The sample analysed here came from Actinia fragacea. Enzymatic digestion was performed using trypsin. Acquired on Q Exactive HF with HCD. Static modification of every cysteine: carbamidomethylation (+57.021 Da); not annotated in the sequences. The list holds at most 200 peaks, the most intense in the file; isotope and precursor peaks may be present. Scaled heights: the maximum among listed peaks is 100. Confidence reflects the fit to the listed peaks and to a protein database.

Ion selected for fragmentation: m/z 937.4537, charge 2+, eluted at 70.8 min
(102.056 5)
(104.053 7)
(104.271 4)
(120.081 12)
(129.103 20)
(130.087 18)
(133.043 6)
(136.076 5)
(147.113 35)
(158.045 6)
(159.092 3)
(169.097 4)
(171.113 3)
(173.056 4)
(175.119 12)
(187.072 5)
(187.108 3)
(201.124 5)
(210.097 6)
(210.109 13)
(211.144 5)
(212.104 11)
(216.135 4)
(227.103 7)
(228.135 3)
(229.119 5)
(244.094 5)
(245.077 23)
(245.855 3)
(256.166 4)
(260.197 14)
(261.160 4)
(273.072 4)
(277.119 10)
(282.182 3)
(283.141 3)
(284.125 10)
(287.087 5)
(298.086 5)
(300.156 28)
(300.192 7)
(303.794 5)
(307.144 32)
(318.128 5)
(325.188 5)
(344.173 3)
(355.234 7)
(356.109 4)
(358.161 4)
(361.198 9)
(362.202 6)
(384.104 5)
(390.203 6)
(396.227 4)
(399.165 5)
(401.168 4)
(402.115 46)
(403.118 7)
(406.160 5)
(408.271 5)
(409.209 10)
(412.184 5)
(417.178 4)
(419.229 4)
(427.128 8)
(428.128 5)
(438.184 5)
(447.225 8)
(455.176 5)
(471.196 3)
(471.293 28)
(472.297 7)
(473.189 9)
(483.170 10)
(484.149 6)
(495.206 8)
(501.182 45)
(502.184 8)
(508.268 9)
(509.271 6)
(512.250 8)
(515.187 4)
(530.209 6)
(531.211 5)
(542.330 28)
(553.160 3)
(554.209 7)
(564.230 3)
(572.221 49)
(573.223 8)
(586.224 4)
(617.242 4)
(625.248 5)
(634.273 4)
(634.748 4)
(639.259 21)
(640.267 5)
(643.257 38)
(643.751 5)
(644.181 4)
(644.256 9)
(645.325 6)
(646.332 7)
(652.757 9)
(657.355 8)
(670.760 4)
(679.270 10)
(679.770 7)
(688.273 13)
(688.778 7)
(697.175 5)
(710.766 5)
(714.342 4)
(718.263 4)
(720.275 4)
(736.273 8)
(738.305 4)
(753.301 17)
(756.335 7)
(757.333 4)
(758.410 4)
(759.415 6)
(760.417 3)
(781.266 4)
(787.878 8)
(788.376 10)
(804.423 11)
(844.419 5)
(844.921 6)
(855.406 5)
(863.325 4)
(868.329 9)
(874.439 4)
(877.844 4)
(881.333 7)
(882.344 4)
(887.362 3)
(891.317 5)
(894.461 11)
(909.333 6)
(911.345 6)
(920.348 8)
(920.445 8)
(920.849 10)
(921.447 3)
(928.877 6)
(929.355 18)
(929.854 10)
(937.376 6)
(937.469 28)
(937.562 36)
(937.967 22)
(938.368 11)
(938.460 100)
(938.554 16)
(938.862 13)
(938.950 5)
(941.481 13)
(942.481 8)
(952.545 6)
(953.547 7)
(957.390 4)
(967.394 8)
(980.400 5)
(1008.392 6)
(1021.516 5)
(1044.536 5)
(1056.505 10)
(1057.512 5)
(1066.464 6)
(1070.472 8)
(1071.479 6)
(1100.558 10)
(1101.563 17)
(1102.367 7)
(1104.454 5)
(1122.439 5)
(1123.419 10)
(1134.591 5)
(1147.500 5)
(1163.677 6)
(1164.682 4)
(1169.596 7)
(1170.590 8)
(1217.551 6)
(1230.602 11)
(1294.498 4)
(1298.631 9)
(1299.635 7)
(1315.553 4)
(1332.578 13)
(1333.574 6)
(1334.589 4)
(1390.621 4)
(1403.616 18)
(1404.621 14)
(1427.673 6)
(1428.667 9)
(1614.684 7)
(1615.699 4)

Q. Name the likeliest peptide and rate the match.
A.
1) ADLFEELDHFDAPNIK	99%

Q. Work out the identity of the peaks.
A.
immonium E	102.056
immonium F	120.081
y1-H2O	129.103
y1-NH3	130.087
y1	147.113
b2	187.072
y2	260.197
int(APN)	283.141
int(DAP)	284.125
b3	300.156
int(PNI)	325.188
int(ELD)	358.161
int(LFE)	390.203
int(APNI)	396.227
int(FEE)	406.160
a4	419.229
b4	447.225
int(HFDA)	471.196
y4	471.293
y4 13C	472.297
int(DHFD)	515.187
y5	542.330
y6	657.355
y12++	714.342
y13++	787.878
y13++ 13C	788.376
y7	804.423
y14++	844.419
y14++ 13C	844.921
b15-H2O++	855.406
y8	941.481
y8 13C	942.481
y9	1056.505
y9 13C	1057.512
b9	1070.472
b9 13C	1071.479
y10	1169.596
y10 13C	1170.590
b10	1217.551
y11	1298.631
y11 13C	1299.635
b11	1332.578
b11 13C	1333.574
b12	1403.616
b12 13C	1404.621
y12	1427.673
y12 13C	1428.667
b14	1614.684
b14 13C	1615.699

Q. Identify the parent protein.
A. Spectrin alpha chain, non-erythrocytic 1-like (LOC116308157, A0A6P8J9G7, Actinia tenebrosa), residues 744 to 759.

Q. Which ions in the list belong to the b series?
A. b2, b3, b4, b9, b10, b11, b12 and b14.

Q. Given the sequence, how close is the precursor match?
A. m/z (calc) = 937.4520; error = +1.8 ppm.

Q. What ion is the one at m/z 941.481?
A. Ion: y8. m/z: 941.481. Corresponds to the last 8 residues (HFDAPNIK), charge 1+.